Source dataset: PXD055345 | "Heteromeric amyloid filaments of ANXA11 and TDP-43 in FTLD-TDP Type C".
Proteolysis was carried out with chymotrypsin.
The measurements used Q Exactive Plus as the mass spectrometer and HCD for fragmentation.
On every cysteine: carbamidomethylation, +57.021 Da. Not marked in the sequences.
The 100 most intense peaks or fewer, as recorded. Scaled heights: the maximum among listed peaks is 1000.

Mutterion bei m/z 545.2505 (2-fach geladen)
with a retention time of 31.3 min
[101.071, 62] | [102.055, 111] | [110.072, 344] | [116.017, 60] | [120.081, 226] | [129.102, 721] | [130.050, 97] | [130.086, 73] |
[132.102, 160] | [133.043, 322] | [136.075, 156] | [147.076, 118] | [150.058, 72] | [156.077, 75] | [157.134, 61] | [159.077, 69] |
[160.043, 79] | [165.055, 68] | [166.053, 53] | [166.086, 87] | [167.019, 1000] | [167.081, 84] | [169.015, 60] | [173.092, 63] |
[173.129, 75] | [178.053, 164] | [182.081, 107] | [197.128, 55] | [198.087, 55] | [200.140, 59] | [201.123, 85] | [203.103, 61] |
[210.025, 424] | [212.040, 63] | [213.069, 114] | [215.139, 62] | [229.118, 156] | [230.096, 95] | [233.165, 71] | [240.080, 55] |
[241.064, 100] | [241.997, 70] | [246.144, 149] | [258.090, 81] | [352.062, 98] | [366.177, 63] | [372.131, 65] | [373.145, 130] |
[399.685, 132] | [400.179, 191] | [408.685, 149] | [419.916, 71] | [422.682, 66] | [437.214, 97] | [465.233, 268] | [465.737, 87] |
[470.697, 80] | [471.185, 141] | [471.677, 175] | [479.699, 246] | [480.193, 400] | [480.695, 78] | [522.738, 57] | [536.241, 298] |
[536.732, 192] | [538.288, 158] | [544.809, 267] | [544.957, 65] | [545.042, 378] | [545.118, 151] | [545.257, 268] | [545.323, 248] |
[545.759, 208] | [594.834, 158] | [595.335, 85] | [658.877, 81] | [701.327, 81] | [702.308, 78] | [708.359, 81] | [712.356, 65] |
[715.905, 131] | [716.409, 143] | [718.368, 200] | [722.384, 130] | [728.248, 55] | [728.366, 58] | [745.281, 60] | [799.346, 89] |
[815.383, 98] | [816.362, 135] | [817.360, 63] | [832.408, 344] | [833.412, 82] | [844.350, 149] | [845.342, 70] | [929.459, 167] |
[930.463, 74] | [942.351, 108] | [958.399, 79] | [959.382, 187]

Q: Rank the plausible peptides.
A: CPNGRCVNL (0.99)

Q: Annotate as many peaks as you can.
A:
132.102  y1
133.043  a1
229.118  y2-NH3
230.096  a2
240.080  b2-H2O
246.144  y2
258.090  b2
372.131  b3
373.145  b6++
422.682  b7++
465.233  y8++
465.737  y8++ isotope
470.697  b8-H2O++
471.185  b8-NH3++
479.699  b8++
536.241  precursor-H2O++
536.732  precursor-NH3++
701.327  y6-NH3
718.368  y6
728.248  b6-NH3
745.281  b6
815.383  y7-NH3
816.362  a7
817.360  a7 isotope
832.408  y7
833.412  y7 isotope
844.350  b7
929.459  y8
930.463  y8 isotope
958.399  b8